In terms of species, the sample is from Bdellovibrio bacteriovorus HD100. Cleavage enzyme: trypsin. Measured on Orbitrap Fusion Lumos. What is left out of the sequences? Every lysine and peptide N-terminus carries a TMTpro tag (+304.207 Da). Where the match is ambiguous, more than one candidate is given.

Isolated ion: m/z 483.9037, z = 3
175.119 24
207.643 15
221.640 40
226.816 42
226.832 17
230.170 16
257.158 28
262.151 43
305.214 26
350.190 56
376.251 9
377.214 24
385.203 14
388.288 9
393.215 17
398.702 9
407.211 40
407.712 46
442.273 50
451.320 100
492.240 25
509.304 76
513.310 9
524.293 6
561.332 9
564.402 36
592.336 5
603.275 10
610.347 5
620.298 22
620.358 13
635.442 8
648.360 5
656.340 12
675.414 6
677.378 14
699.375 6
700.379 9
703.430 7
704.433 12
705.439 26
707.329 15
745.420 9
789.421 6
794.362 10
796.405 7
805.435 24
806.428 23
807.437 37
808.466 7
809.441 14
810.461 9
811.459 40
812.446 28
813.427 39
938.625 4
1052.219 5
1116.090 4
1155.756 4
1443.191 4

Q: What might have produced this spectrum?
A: FGM[Oxidation]SSQDTTR, very strong

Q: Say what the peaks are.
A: 509.304: b2 | 305.214: whole tag | 492.240: y4 | 377.214: y3 | 175.119: y1 | 620.298: y5 | 707.329: y6 | 656.340: b3 | 794.362: y7 | 603.275: y5-17 | 592.336: b3-64